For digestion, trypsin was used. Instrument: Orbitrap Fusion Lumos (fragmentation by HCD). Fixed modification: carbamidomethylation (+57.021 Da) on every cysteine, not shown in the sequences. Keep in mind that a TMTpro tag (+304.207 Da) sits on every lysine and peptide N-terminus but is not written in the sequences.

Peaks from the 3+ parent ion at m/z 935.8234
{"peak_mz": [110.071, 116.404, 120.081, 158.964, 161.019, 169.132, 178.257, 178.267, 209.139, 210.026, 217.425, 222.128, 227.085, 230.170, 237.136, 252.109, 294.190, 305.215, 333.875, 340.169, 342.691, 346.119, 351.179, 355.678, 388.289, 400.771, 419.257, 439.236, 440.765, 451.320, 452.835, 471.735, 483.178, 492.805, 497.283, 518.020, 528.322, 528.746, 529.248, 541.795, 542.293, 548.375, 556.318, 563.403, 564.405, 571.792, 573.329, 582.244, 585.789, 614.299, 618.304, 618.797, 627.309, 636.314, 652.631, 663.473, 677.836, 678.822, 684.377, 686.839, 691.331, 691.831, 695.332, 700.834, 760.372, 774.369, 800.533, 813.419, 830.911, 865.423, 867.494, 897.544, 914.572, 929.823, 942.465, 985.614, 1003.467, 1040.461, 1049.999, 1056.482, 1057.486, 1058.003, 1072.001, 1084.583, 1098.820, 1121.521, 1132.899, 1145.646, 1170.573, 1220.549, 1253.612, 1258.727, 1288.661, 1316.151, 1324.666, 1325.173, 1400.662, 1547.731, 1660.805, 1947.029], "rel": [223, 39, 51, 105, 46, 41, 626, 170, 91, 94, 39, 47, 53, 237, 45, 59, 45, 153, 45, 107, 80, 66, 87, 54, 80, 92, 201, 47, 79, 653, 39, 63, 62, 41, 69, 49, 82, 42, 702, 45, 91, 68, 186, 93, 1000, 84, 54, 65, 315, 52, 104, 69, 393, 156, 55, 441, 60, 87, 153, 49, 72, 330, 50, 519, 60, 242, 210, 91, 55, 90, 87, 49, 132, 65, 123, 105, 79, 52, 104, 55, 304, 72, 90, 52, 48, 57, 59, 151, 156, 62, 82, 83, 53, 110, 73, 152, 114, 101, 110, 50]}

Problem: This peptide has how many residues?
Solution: 18 residues.

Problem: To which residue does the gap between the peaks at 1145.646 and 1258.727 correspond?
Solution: Here the gap is 113.081, a match for leucine or isoleucine (L/I) with its residue mass of 113.084.

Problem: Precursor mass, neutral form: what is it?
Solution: Neutral mass = 3 × (m/z − 1.00728) = 2804.448 Da.

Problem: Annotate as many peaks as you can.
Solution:
- 451.320: y1 +K
- 564.405: y2 +L
- 663.473: y3 +V
- 800.533: y4 +H
- 400.771: y4++
- 914.572: y5 +N
- 985.614: y6 +A
- 1145.646: y7 +C
- 573.329: y7++
- 1258.727: y8 +L
- 419.257: b1 +N
- 556.318: b2 +H
- 684.377: b3 +Q
- 342.691: b3++
- 813.419: b4 +E
- 942.465: b5 +E
- 471.735: b5++
- 1057.486: b6 +D
- 529.248: b6++
- 1170.573: b7 +L
- 585.789: b7++
- 636.314: b8++ +T
- 1400.662: b9 +E
- 700.834: b9++
- 1547.731: b10 +F
- 774.369: b10++
- 1660.805: b11 +L
- 830.911: b11++
- 1003.467: b14++ +CAN
- 1072.001: b15++ +H
- 1121.521: b16++ +V
- 897.544: y5-NH3
- 1040.461: b6-NH3
- 1253.612: b8-H2O
- 627.309: b8-H2O++
- 691.831: b9-H2O++
- 528.322: a2
- 929.823: parent-H2O+++
- 209.139: int(HV-CO)
- 237.136: int(HV)
- 252.109: int(NH)
- 346.119: int(CAN)
- 351.179: int(NHV)
- 483.178: int(CANH)
- 110.071: H immonium
- 120.081: F immonium
- 305.215: tag ion

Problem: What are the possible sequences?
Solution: NHQEEDLTEFLCANHVLK, probability 99%

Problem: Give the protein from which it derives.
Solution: Protein canopy homolog 3 (Cnpy3, Q9DAU1), residues 183 to 200.

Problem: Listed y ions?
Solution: y1, y2, y3, y4, y5, y6, y7 and y8.

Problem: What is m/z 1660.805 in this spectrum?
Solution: The annotation at m/z 1660.805 is b11, which stands for the first 11 residues (NHQEEDLTEFL), charge 1+.

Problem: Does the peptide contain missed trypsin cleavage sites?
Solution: Missed cleavages: none.